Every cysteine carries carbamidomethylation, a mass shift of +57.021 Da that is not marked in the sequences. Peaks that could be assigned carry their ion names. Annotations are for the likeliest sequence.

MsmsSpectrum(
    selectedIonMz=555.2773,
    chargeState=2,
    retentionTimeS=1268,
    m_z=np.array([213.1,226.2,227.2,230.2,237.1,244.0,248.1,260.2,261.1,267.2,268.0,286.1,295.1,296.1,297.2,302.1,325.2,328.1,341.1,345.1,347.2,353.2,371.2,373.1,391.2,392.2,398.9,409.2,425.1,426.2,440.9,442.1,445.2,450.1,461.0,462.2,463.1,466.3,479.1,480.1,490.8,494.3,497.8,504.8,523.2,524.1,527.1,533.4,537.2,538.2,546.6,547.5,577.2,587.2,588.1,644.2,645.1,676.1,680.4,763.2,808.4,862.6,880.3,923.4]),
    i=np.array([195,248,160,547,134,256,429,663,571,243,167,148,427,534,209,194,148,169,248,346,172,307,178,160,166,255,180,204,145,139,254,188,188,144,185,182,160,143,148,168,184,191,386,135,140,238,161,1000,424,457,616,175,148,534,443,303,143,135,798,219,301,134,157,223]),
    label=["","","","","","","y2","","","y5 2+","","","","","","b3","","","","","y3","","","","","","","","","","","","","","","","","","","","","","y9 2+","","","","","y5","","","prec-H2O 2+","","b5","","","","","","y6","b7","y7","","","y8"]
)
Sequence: DADKFGEVTK
Conf.: 99%
Other contenders: none found
Formula: C48H76N12O18; Calculated mass: 1108.5401 Da; Precursor mass error: -0.0 ppm; Share of listed intensity explained: 27%; Cleavages seen: 7 of 9; Protein match: Protein translocase subunit SecDF (secDF, O32047); Location: 153-162; Order taken from the database: G6-E7, T9-K10

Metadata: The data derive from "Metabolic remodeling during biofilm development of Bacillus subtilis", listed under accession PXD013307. The specimen is from Bacillus subtilis subsp. subtilis NCIB 3610 = ATCC 6051 = DSM 10. Sample conditions: strain: NCIB 3610; material: pellicle biofilm cells; time: 32 h. Proteins were cut into peptides with trypsin. The data were collected using HCD fragmentation. Fragment tolerance: 0.5 m/z.